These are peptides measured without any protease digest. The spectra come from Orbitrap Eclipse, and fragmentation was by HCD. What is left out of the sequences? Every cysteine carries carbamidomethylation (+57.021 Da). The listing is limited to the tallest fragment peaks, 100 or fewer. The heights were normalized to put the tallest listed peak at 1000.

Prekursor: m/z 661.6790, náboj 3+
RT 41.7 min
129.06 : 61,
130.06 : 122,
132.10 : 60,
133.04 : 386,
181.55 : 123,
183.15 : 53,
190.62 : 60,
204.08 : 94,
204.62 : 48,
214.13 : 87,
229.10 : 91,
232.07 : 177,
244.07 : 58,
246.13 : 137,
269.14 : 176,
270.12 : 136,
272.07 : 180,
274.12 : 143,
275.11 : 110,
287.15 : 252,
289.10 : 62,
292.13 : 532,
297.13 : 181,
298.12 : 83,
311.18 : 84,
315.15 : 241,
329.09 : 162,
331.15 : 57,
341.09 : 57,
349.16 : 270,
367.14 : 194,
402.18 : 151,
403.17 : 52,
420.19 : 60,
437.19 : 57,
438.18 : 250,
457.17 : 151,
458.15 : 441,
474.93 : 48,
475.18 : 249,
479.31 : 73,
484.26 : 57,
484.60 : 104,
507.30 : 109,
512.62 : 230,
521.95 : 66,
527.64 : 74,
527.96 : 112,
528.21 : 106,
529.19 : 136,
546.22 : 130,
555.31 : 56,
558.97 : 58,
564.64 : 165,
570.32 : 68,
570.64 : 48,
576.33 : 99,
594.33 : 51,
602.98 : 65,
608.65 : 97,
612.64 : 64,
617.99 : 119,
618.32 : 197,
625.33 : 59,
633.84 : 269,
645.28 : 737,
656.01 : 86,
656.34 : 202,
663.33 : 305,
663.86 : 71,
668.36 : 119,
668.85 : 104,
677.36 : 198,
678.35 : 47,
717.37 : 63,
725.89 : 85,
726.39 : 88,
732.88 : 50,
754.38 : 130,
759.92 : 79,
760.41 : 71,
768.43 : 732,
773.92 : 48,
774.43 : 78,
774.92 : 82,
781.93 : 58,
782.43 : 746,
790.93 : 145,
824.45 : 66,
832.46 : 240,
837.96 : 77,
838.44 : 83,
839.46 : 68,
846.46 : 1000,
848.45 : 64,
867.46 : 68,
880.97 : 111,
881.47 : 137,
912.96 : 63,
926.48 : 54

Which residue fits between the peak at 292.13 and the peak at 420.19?
That is a gap of 128.06, so it matches glutamine (Q) (residue mass 128.06).

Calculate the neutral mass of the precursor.
A neutral mass of 1982.015 Da follows from (m/z − 1.00728) × 3.

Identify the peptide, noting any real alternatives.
{"RGPPVSCIKRDSPIQCI": "99%"}

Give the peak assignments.
132.10 [y_1+] | 133.04 [C(cam) immonium] | 204.62 [b_4++] | 214.13 [b_2+] | 274.12 [y_2-H2O+] | 292.13 [y_2+] | 311.18 [b_3+] | 402.18 [y_3-H2O+] | 420.19 [y_3+] | 479.31 [a_5+] | 507.30 [b_5+] | 576.33 [b_10++] | 594.33 [b_6+] | 625.33 [b_11-NH3++] | 633.84 [b_11++] | 656.01 [prec-NH3+++] | 668.36 [b_12-H2O++] | 668.85 [b_12-NH3++] | 677.36 [b_12++] | 717.37 [y_6+] | 725.89 [b_13++] | 726.39 [b_13++ iso1] | 754.38 [b_7+] | 773.92 [b_14-NH3++] | 782.43 [b_14++] | 837.96 [b_15-NH3++] | 839.46 [a_8+] | 846.46 [b_15++] | 867.46 [b_8+] | 926.48 [b_16++]

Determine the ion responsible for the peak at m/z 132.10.
The m/z 132.10 peak is y_1+, meaning the last residue (I), charge 1+.

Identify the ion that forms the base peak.
m/z 846.46 is b_15++: the first 15 residues (RGPPVSCIKRDSPIQ), charge 2+.